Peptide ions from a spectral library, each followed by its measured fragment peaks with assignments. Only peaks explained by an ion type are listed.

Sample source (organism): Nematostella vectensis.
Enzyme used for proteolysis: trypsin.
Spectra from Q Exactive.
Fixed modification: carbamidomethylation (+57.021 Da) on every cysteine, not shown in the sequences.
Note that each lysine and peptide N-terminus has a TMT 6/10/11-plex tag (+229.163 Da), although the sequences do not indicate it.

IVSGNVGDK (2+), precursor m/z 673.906
1. 230.1694 : 100 tag ion
2. 315.2581 : 22 a1
3. 343.2529 : 36 b1
4. 376.2745 : 52 y1
5. 414.3263 : 3 a2
6. 442.3211 : 18 b2
7. 491.3010 : 4 y2
8. 529.3535 : 7 b3
9. 548.3224 : 17 y3
10. 586.3726 : 3 b4
11. 647.3900 : 6 y4
12. 700.4182 : 12 b5
13. 761.4350 : 2 y5
14. 771.4896 : 3 a6
15. 799.4850 : 6 b6
16. 818.4547 : 9 y6
17. 839.4735 : 2 b7-NH3
18. 856.5035 : 2 b7
19. 905.4857 : 18 y7
20. 971.5334 : 15 b8
21. 1004.5538 : 22 y8
ID confidence: 99%

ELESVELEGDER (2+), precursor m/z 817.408
1. 102.0549 : 5 E immonium
2. 112.0868 : 5 R-NH3 immonium
3. 157.1079 : 2 y1-H2O
4. 158.0918 : 5 y1-NH3
5. 175.1182 : 36 y1
6. 215.1382 : 1 int LE-CO
7. 230.1692 : 20 tag ion
8. 243.1329 : 3 int LE
9. 245.0758 : 2 int DE
10. 284.0867 : 2 int EGD-H2O
11. 286.1497 : 4 y2-H2O
12. 302.0970 : 2 int EGD
13. 304.1600 : 100 y2
14. 331.2162 : 10 a1
15. 359.2110 : 26 b1
16. 419.1865 : 1 y3
17. 444.2999 : 4 a2
18. 459.1810 : 3 y4-NH3
19. 472.2950 : 9 b2
20. 476.2081 : 12 y4
21. 573.3421 : 3 a3
22. 588.2222 : 1 y5-NH3
23. 601.3371 : 16 b3
24. 605.2496 : 2 y5
25. 660.3732 : 2 a4
26. 670.3581 : 3 b4-H2O
27. 688.3683 : 13 b4
28. 718.3332 : 8 y6
29. 759.4421 : 4 a5
30. 769.4261 : 4 b5-H2O
31. 787.4370 : 11 b5
32. 847.3746 : 3 y7
33. 888.4843 : 3 a6
34. 916.4780 : 24 b6
35. 946.4432 : 2 y8
36. 1001.5693 : 1 a7
37. 1029.5615 : 9 b7
38. 1033.4746 : 9 y9
39. 1144.5078 : 1 y10-H2O
40. 1158.6040 : 8 b8
41. 1162.5166 : 5 y10
42. 1215.6277 : 2 b9
43. 1275.6012 : 9 y11
44. 1312.6427 : 2 b10-H2O
45. 1330.6512 : 17 b10
46. 1459.6848 : 2 b11
ID confidence: 99%